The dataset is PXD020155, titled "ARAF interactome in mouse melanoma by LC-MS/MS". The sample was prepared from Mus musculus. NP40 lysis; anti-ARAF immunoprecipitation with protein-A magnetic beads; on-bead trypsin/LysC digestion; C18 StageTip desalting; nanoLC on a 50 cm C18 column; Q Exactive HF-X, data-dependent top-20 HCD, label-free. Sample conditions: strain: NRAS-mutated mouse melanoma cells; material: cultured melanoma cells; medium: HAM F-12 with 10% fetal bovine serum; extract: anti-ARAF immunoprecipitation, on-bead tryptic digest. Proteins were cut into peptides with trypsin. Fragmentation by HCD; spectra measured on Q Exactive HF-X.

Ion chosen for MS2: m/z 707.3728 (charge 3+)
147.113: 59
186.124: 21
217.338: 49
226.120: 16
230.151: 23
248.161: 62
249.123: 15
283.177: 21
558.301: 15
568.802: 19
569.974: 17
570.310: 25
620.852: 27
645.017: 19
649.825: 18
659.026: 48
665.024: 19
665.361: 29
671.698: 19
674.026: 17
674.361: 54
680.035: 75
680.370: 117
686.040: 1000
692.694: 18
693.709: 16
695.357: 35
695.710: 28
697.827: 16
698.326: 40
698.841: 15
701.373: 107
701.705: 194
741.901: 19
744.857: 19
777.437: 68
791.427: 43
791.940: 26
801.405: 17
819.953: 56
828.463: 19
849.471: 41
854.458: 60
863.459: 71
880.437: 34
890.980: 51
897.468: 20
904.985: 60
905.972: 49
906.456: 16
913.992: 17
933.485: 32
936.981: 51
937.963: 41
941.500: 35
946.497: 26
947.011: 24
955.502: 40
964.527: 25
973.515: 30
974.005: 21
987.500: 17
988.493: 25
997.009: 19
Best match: AASTARHLYLRGGAGVGSM[+15.9949]TK, probability 0.90
PTMs: oxidation on M19
Theoretical neutral mass: 2119.0957 Da
Bonds covered: 9 of 20
Organism: Mus musculus
Neutral mass: 2119.097 Da
Order taken from the database: A1-R6, L8-R11, G12-G15
Labelled peaks: 147.11 y1 | 230.15 y2-H2O | 248.16 y2 | 558.30 b6 | 620.85 b11++ | 686.04 parent-CH4SO+++ | 695.36 b7 | 701.37 parent-H2O+++ | 701.71 parent-NH3+++ | 741.90 b15++ | 791.43 b16++ | 819.95 b17++ | 854.46 b18-H2O++ | 863.46 b18++ | 936.98 b19++ | 987.50 b20++